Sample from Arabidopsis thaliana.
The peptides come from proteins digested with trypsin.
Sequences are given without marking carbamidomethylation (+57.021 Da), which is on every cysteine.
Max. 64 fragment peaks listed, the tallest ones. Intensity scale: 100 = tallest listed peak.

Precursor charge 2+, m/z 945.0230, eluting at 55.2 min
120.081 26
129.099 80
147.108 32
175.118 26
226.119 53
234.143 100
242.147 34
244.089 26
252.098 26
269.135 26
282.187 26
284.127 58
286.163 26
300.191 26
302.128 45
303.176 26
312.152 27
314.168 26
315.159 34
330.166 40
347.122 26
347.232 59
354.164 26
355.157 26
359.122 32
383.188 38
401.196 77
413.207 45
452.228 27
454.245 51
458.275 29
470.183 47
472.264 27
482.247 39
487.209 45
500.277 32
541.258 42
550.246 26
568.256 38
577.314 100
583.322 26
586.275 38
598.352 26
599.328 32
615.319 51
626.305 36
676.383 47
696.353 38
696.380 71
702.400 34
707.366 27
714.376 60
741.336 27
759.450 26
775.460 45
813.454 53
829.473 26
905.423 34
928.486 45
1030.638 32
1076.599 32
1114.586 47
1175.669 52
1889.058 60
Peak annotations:
234.143  y2
347.232  y3
577.314  y5
676.383  y6
775.460  y7
1076.599  y10
1175.669  y11
487.209  b4
615.319  b5
714.376  b6
813.454  b7
928.486  b8
1114.586  b10
226.119  b2-NH3
355.157  b3-NH3
470.183  b4-NH3
696.380  b6-H2O
330.166  internal-VTE
359.122  internal-NED
Sequences that fit: {"KNEDKVVDSVVVTELSK": 0.99}
Modified residues: none | Formula: C81H141N21O30 | Theoretical neutral mass: 1888.0153 Da | Precursor mass error: +8.5 ppm | Share of listed intensity explained: 39% | Bonds covered: 10 of 16 | Protein: CDGSH iron-sulfur domain-containing protein NEET (NEET, Q9FLI7) | Protein positions: 52-68 | Precursor neutral mass: 1888.031 Da | Residues the ladder does not order: K1-D4, S9-V10, T13-E14, S16-K17